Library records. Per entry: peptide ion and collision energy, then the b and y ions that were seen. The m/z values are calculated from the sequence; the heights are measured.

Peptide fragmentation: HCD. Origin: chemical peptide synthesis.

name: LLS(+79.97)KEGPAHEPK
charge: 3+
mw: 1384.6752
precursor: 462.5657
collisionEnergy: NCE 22
masses: [147.113, 227.175, 244.166, 255.637, 339.682, 368.193, 373.208, 496.762, 507.244, 510.267, 522.269, 571.766, 580.261, 636.803, 651.311, 735.378, 864.421]
heights: [2100, 3601, 10000, 1000, 1100, 5698, 700, 2000, 900, 1300, 700, 9600, 8198, 2100, 1100, 800, 600]
ann: ["y1", "b2", "y2", "y4++", "y6++", "y7++", "y3", "y9++", "b9++", "y4", "b4", "b10++", "y10++", "y11++", "b5", "y7", "y8"]

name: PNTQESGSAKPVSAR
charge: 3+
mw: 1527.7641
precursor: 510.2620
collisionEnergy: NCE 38
masses: [175.119, 212.103, 246.156, 265.158, 313.151, 329.206, 333.188, 408.240, 432.257, 436.751, 441.209, 480.267, 529.309, 544.788, 570.252, 608.818, 657.284, 657.404, 659.341, 716.363, 728.441, 801.337, 815.473, 872.495, 959.527, 1088.569, 1216.628]
heights: [1300, 1700, 100, 1000, 600, 100, 1200, 100, 1000, 200, 300, 600, 10000, 700, 300, 300, 100, 900, 600, 300, 600, 100, 400, 800, 1300, 1100, 200]
ann: ["y1", "b2", "y2", "y5++", "b3", "y6++", "y3", "y8++", "y4", "y9++", "b4", "y10++", "y5", "y11++", "b5", "y12++", "b6", "y6", "y13++", "y14++", "y7", "b8", "y8", "y9", "y10", "y11", "y12"]

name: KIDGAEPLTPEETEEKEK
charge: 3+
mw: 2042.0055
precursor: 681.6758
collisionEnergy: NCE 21
masses: [463.253, 559.764, 610.288, 614.314, 824.451, 901.421, 925.499, 957.963, 1118.521]
heights: [2500, 10000, 2500, 1250, 2500, 2500, 3750, 2500, 3750]
ann: ["b9++", "y9++", "y10++", "b6", "b8", "y16++", "b9", "y17++", "y9"]

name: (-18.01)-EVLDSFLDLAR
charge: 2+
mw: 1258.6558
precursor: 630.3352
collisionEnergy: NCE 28
masses: [175.119, 211.108, 246.156, 324.192, 359.240, 367.713, 411.229, 439.219, 474.267, 525.285, 526.251, 587.351, 673.319, 734.420, 786.403, 821.452, 901.430, 936.479, 1049.563]
heights: [1700, 400, 2500, 3401, 2900, 300, 500, 2800, 7900, 400, 3000, 10000, 500, 6602, 300, 8198, 100, 6899, 300]
ann: ["y1", "b2", "y2", "b3", "y3", "y6++", "y7++", "b4", "y4", "y9++", "b5", "y5", "b6", "y6", "b7", "y7", "b8", "y8", "y9"]

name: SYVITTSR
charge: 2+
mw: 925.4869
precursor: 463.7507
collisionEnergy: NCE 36
masses: [175.119, 251.103, 262.151, 350.171, 363.199, 464.246, 577.330, 676.399]
heights: [2900, 8198, 600, 800, 1300, 9502, 10000, 8599]
ann: ["y1", "b2", "y2", "b3", "y3", "y4", "y5", "y6"]